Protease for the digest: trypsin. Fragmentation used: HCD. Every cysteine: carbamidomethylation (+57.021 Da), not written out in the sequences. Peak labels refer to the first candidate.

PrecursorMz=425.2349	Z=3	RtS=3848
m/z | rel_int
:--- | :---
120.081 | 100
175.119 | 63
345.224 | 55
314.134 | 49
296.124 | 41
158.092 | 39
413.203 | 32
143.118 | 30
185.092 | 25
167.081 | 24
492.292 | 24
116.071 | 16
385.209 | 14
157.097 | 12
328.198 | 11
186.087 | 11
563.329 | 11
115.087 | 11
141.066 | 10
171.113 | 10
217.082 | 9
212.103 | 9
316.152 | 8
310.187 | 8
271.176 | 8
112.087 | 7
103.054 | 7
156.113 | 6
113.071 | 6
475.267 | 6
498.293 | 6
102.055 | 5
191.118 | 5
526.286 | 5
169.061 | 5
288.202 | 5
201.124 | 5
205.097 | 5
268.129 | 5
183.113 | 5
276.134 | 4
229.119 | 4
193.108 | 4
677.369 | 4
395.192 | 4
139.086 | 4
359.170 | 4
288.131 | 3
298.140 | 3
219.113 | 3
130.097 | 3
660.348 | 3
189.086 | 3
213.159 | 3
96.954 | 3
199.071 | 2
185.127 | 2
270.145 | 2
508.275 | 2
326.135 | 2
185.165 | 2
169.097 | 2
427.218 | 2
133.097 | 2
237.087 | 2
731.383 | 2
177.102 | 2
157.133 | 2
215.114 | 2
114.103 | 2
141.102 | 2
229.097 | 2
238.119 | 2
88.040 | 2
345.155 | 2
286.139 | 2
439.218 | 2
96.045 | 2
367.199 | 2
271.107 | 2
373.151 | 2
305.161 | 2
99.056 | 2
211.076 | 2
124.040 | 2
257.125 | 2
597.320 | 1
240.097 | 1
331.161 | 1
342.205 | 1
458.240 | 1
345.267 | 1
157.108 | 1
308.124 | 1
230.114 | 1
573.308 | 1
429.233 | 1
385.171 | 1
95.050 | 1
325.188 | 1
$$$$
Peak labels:
y1 175.119
y2 288.202
y3 345.224
y4 492.292
y5 563.329
y6 677.369
b2 185.092
b3 314.134
b4 413.203
b5 526.286
b6 597.320
y1-18 157.108
y1-17 158.092
y2-17 271.176
y3-17 328.198
y4-17 475.267
y6-17 660.348
y7-17 731.383
b2-18 167.081
b3-18 296.124
b4-18 395.192
b5-18 508.275
a2 157.097
a3 286.139
a4 385.209
a5 498.293
internal GL-28 143.118
internal LA-28 157.133
internal GL 171.113
internal FG-28 177.102
internal LA 185.127
internal VL-28 185.165
internal AN 186.087
internal SE-28 189.086
internal AF-28 191.118
internal SE-18 199.071
internal EV-28 201.124
internal FG 205.097
internal VL 213.159
internal SE 217.082
internal AF 219.113
internal EV 229.119
internal ANA 257.125
internal AFG 276.134
internal SEV-18 298.140
internal SEV 316.152
internal SEVL 429.233
immonium E 102.055
immonium R-17 112.087
immonium F 120.081
Sequence: PSEVLANAFGLR
Probability correct: 0.99
Not ruled out: none
Modified residues: none | Elemental formula: C57H92N16O17 | Calculated monoisotopic mass: 1272.6826 Da | Matched intensity: 81% | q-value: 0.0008 | Measured neutral mass: 1272.683 Da | Stretches of unproven order: P1-S2